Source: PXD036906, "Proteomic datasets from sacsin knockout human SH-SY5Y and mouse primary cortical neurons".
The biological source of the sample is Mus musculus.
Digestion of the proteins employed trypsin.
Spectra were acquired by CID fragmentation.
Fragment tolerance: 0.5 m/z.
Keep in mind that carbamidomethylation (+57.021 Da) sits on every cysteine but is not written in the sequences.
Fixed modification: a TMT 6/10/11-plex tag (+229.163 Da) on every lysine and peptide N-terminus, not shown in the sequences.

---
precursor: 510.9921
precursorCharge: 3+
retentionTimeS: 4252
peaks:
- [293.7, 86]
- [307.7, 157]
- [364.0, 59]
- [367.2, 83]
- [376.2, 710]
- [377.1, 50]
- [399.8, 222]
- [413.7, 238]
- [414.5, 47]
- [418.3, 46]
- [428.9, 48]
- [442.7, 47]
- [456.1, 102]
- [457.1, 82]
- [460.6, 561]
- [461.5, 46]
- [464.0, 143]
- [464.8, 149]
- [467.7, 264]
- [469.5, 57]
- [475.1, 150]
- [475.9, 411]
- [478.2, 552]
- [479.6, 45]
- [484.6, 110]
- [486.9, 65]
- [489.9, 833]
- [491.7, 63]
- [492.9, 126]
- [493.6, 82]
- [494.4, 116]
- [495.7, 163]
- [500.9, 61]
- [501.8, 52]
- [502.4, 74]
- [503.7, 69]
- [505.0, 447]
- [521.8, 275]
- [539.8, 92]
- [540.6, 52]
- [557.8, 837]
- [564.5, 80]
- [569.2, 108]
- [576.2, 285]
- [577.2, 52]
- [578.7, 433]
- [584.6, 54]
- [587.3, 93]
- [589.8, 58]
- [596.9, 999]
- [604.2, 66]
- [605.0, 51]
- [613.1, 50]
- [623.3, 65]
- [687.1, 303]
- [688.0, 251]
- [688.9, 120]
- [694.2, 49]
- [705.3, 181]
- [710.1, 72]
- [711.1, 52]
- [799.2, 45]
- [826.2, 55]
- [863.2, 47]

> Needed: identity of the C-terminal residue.
K, lysine.

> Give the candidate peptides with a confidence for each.
RVELVESLK
Estimated confidence: 0.99
Lower-ranked matches: none found

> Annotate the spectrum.
y(1) +K 376.2 | y(3) +SL 576.2 | y(4) +E 705.3 | b(3)++ +RVE 307.7 | b(5)++ +LV 413.7 | b(6)++ +E 478.2 | b(7)++ +S 521.8 | b(8)++ +L 578.7 | b(8)-H2O++ 569.2 | prec-H2O+++ 505.0 | y(1) isotope 377.1 | y(3) isotope 577.2